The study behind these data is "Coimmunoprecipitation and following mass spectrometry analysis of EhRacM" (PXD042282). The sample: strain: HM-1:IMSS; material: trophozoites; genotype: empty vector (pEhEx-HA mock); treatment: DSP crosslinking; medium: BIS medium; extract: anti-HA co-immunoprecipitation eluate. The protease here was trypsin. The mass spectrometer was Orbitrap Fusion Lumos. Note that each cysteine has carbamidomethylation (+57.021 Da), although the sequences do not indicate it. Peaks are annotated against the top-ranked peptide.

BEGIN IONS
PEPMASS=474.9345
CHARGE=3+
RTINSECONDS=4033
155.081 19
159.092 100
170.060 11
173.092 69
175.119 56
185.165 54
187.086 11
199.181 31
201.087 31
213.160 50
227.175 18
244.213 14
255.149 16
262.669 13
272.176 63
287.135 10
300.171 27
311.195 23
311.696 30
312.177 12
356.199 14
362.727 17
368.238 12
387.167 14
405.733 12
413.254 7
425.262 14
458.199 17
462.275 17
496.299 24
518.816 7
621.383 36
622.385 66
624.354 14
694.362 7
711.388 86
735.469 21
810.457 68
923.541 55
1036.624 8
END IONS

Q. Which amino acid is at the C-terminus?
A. Arginine (R)

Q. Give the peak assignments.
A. 159.09 immonium W, 711.39 y6, 173.09 a2, 810.46 y7, 272.18 int WI-CO, 175.12 y1, 923.54 y8, 185.17 int IV-CO, 213.16 int IV, 199.18 int II-CO, 201.09 b2, 300.17 int WI, 496.30 y4, 227.18 int II, 462.28 y8^2, 356.20 y6^2, 425.26 y3, 387.17 b3, 624.35 y5, 405.73 y7^2, 312.18 y2, 287.14 int SQA, 1036.62 y9, 413.25 int WII, 518.82 y9^2, 694.36 y6-NH3

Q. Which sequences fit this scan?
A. AEWIIVSQALHR (99%)

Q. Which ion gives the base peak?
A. m/z 159.092 is due to immonium W, that is, the immonium ion of tryptophan.